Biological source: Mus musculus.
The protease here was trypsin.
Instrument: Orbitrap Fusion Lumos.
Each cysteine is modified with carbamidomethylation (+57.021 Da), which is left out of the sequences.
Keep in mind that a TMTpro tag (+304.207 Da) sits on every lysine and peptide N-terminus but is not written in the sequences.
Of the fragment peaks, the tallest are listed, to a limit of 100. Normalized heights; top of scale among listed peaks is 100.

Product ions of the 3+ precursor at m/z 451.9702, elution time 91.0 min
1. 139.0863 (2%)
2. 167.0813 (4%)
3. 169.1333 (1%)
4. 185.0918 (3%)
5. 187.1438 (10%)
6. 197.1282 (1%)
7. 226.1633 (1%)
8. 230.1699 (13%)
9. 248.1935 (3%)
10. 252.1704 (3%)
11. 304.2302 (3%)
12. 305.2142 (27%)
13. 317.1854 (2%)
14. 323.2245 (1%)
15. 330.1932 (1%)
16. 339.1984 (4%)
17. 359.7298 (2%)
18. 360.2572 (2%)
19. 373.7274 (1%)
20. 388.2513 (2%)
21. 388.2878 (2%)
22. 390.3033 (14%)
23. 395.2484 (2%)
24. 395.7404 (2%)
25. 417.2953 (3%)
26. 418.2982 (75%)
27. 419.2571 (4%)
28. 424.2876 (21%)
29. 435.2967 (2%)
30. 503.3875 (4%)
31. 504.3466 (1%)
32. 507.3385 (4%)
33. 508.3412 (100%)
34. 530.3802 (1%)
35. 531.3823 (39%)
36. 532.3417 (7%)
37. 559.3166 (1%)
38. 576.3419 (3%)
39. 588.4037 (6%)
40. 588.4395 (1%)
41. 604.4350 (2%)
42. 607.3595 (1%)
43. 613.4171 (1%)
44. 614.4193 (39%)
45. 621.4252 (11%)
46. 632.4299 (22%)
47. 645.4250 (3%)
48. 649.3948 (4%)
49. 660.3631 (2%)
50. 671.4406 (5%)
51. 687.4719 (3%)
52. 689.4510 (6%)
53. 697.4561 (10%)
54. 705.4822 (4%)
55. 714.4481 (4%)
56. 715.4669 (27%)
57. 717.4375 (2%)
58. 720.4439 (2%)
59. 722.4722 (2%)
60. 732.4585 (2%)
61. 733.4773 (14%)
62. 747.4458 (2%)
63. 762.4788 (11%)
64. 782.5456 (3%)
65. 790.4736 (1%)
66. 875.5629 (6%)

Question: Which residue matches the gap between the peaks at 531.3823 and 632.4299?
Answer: Subtraction gives 101.0476, which matches the residue mass of threonine (T) (101.0477).

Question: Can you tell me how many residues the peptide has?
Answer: A total of 7 residues.

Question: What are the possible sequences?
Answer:
1) LLTTIGK	fairly high

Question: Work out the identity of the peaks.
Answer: 226.16 y1 2+, 305.21 tag ion, 390.30 a1, 418.30 b1, 503.39 a2, 508.34 y2, 531.38 b2, 604.44 a3, 614.42 b3-H2O, 621.43 y3, 632.43 b3, 705.48 a4, 715.47 b4-H2O, 722.47 y4, 733.48 b4